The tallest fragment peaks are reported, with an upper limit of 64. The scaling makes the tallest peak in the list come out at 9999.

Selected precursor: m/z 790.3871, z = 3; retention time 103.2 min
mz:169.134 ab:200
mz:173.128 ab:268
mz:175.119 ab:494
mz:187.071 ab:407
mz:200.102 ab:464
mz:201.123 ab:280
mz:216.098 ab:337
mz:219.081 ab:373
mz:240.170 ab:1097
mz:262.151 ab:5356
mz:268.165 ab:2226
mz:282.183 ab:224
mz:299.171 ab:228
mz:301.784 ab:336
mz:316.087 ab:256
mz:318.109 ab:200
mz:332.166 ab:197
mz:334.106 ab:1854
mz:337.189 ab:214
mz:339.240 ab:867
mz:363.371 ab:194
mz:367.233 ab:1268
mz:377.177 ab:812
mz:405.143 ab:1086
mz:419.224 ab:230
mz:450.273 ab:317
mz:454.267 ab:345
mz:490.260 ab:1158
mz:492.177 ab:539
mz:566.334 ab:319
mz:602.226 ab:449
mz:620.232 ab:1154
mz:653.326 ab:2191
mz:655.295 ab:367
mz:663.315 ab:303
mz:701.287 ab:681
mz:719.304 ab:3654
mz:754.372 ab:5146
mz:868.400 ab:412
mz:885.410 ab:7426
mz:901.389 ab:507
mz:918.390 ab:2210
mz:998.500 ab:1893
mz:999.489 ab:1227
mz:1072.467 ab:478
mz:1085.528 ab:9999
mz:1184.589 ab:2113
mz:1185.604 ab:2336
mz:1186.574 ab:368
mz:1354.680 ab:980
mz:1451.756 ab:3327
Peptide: DAM(+15.99)ASQVAQPGLVSLMTYLDSR
How sure: confident
Modifications: oxidation on M3
Calculated monoisotopic mass: 2368.1403 Da
Matched intensity: 86%
Bond coverage: 19 of 21
Protein: HAD-like protein (SMACR_06527, A0A8S8ZGS7)
Protein's organism: Sordaria macrospora
Measured neutral mass: 2368.139 Da
Residues whose order the peaks leave open: D1-A2, A8-Q9
Peak identities:
mz,ion
175.119,y1
262.151,y2
377.177,y3
490.260,y4
653.326,y5
754.372,y6
885.410,y7
998.500,y8
1085.528,y9
1184.589,y10
1354.680,y12
1451.756,y13
187.071,b2
334.106,b3
405.143,b4
492.177,b5
620.232,b6
719.304,b7
918.390,b9
1072.467,b11
868.400,y7-NH3
602.226,b6-H2O
701.287,b7-H2O
173.128,int(SL-CO)
200.102,int(AQ)
201.123,int(SL)
216.098,int(SQ)
219.081,int(AM(+15.99))
268.165,int(PGL)
299.171,int(QVA)
367.233,int(PGLV)
454.267,int(PGLVS)

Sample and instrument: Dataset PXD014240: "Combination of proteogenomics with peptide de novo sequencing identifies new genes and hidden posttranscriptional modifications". Sample species: Sordaria macrospora. Recorded for this sample: strain: R19027 (wild type); genotype: wild type; genome: PRJNA391581; material: mycelium; time: 7 days; medium: BMM liquid medium; method: trypsin digestion, pH 8. Proteins were digested with trypsin.